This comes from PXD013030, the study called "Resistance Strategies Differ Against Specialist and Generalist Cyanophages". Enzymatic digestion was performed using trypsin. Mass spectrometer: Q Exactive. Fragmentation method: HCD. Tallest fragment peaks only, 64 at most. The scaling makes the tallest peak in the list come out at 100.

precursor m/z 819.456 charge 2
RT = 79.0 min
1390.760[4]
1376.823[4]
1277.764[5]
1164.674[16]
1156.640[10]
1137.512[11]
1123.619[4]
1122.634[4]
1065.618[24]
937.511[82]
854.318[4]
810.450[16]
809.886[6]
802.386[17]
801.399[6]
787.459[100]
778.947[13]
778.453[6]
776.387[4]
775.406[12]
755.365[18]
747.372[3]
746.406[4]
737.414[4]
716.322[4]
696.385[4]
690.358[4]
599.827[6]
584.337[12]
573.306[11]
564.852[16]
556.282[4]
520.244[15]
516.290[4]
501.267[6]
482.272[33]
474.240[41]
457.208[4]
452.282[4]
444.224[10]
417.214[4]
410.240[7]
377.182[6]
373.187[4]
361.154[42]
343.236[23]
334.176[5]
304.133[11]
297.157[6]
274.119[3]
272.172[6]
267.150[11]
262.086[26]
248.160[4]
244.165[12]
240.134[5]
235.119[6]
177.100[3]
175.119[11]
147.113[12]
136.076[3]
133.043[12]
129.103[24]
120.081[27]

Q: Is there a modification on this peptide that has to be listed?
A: Yep: carbamidomethylation on the N-terminus and oxidation on M2.

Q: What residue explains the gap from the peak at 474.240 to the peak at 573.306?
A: The peaks are 99.066 apart, matching valine (V) with residue mass 99.068.

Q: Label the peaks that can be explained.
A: 129.103 y1-H2O | 147.113 y1 | 235.119 PH internal | 248.160 y2 | 262.086 b2 | 297.157 b3-CH4SO | 361.154 b3 | 410.240 b4-CH4SO | 474.240 b4 | 482.272 y4 | 573.306 b5 | 746.406 b14²⁺ | 787.459 parent-CH4SO²⁺ | 810.450 parent-H2O²⁺ | 937.511 y9 | 1156.640 b11 | 1164.674 y11 | 1277.764 y12 | 1376.823 y13 | 1390.760 b13

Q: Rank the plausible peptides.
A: (+57.02)-GM(+15.99)VLVKPGSITPHTK
Conf.: 85%
Also possible: -

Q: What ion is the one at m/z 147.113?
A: Ion y1 is the peak at m/z 147.113: the last residue (K), charge 1+.

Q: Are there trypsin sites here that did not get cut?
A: No, none.

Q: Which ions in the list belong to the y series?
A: y1, y2, y4, y9, y11, y12 and y13.